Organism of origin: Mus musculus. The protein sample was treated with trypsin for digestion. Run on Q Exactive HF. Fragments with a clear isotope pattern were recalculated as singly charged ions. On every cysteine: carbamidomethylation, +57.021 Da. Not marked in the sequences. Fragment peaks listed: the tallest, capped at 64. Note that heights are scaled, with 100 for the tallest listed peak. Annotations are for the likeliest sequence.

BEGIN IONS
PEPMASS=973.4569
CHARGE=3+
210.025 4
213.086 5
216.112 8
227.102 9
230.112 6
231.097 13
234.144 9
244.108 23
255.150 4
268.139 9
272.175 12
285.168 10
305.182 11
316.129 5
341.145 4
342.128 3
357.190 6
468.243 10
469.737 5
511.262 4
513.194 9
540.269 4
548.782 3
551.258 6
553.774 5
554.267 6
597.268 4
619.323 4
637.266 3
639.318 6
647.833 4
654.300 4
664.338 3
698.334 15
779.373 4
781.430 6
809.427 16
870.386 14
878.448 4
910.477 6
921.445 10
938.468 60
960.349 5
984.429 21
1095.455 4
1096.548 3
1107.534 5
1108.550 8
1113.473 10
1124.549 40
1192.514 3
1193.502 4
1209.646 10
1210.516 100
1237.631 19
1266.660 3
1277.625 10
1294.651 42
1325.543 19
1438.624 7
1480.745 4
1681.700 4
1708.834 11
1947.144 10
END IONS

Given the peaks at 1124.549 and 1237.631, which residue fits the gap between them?
They sit 113.082 apart, and that matches leucine or isoleucine (L/I) (residue mass 113.084).

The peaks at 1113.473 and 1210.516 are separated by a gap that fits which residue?
Gap of 97.043 observed, consistent with residue mass 97.053 for proline (P).

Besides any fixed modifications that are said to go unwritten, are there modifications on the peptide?
Modifications to report: none.

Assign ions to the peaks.
234.144 y2, 305.182 y3, 468.243 y4, 698.334 y6, 870.386 y8, 984.429 y9, 1113.473 y10, 1210.516 y11, 1325.543 y12, 1438.624 y13, 285.168 b2, 511.262 b4, 639.318 b5, 809.427 b7, 938.468 b8, 469.737 b8 2+, 1124.549 b9, 1237.631 b10, 619.323 b10 2+, 1294.651 b11, 647.833 b11 2+, 1480.745 b12, 1708.834 b14, 1095.455 y10-H2O, 1192.514 y11-H2O, 1193.502 y11-NH3, 268.139 b2-NH3, 921.445 b8-NH3, 1107.534 b9-NH3, 553.774 b9-H2O 2+, 554.267 b9-NH3 2+, 1277.625 b11-NH3, 781.430 a7, 910.477 a8, 1096.548 a9, 1266.660 a11, 213.086 int(DP), 216.112 int(GW-CO), 227.102 int(PE), 231.097 int(TE), 244.108 int(GW), 316.129 int(EW), 341.145 int(PEN), 342.128 int(DPE), 357.190 int(WIG), 513.194 int(PENGD)

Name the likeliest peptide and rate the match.
QRPEQGLEWIGWIDPENGDTEYASK [very high, 99%]

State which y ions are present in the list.
y2, y3, y4, y6, y8, y9, y10, y11, y12 and y13.

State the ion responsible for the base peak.
What appears at m/z 1210.516 is y11, namely the last 11 residues (PENGDTEYASK), charge 1+.